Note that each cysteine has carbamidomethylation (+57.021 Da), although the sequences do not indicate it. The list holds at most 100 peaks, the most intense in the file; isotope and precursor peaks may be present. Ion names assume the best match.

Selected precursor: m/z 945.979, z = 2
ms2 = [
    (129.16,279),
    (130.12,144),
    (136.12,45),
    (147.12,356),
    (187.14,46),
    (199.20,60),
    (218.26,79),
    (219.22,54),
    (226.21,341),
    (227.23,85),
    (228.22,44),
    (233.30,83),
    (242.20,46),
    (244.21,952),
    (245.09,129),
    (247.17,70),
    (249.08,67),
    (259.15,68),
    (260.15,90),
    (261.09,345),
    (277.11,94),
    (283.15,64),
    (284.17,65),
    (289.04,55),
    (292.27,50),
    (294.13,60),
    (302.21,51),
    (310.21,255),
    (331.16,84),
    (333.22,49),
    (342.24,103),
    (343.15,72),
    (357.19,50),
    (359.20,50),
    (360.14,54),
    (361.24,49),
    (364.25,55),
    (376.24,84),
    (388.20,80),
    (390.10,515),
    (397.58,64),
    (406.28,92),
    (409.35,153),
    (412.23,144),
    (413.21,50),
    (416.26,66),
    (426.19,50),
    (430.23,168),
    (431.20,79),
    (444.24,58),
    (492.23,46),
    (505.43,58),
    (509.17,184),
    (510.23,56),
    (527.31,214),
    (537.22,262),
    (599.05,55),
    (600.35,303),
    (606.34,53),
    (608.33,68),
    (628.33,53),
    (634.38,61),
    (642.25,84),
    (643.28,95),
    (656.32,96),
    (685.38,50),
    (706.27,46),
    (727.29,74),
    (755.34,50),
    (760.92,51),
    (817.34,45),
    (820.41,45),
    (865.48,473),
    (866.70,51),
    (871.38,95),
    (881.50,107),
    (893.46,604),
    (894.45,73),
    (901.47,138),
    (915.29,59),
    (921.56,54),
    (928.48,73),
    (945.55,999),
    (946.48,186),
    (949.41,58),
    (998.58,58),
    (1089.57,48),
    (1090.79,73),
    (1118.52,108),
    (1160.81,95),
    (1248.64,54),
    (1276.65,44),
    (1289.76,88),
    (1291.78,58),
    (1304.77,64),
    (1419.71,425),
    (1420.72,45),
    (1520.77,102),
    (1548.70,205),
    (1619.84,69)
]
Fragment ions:
- 147.12: y1 +K
- 244.21: y2 +P
- 901.47: y8
- 998.58: y9 +P
- 1291.78: y12 +PPV
- 260.15: b3 +GSD
- 331.16: b4 +A
- 444.24: b5 +L
- 600.35: b6 +R
- 893.46: b9 +PPV
- 1118.52: b11 +PQ
- 1304.77: b13 +GE
- 1419.71: b14 +D
- 1548.70: b15 +E
- 129.16: y1-H2O
- 226.21: y2-H2O
- 755.34: y7-H2O
- 242.20: b3-H2O
- 426.19: b5-H2O
- 416.26: a5
- 1276.65: a13
- 1520.77: a15
- 1619.84: a16
- 894.45: b9 M+1
- 1420.72: b14 M+1
Putative peptide: GSDALRPPVPQGEDEVPK
How sure: 99%
Chemical formula: C81H131N23O29; Calculated monoisotopic mass: 1889.9483 Da; Bonds covered: 12 of 17; Protein match: EH domain-binding protein 1-like protein 1 (EHBP1L1, Q8N3D4); Residues: 309-326; Species: Homo sapiens; Observed mass: 1889.943 Da; Order taken from the database: G1-D3, P7-V9, G12-E13

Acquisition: The sample under study is from Homo sapiens. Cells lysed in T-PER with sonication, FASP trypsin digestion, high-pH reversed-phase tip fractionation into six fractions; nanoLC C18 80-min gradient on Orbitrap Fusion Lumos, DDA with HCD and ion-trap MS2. Conditions of this sample: run type: fraction series; strain: HCCLM3; material: cultured cells; health: hepatocellular carcinoma; medium: DMEM with 10% fetal bovine serum; extract: whole-cell lysate tryptic peptides, high-pH reversed-phase fractionated; fraction: 2. The protease here was trypsin. Which fragmentation method? HCD. Fragment masses are of low resolution, good to about 0.5 m/z.